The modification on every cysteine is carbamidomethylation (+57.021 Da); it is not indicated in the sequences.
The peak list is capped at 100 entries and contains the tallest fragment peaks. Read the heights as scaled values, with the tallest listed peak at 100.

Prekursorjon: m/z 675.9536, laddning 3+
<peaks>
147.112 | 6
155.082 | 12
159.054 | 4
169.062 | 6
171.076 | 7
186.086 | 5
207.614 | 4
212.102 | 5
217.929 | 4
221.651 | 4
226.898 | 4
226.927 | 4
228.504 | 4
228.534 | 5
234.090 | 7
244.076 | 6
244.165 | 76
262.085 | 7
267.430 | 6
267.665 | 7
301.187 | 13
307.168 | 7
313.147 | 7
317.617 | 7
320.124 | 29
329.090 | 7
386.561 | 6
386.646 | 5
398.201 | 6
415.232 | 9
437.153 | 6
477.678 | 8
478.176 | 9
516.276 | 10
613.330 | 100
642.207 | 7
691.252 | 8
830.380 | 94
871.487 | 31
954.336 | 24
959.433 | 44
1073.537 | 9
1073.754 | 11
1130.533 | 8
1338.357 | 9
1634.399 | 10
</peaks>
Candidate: CTYGCTGPGLEGCPTNGPK (confident)
Elemental formula: C82H128N24O30S3
Backbone bonds with an ion: 11 of 18
From protein: Epidermal growth factor receptor (EGFR, P00533)
Residues: 624-642
Species: Homo sapiens
Observed mass: 2024.839 Da
Order not fixed by the main ion series: C1-T2, Y3-C5, T6-G9, G12-C13
Ions assigned: 613.330 is y6, 830.380 is y8, 244.165 is y2, 959.433 is y9, 954.336 is b9, 301.187 is y3, 155.082 is internal-GP, 516.276 is y5, 415.232 is y4, 307.168 is y6(2+), 642.207 is b5, 234.090 is a2, 262.085 is b2, 147.112 is y1, 398.201 is y4-NH3, 244.076 is b2-H2O, 212.102 is internal-GPG

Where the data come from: Source species: Homo sapiens. Recorded for this sample: material: cells; extract: EGFR immunoprecipitate; method: AP-MS, Q Exactive. The fragments were produced by HCD.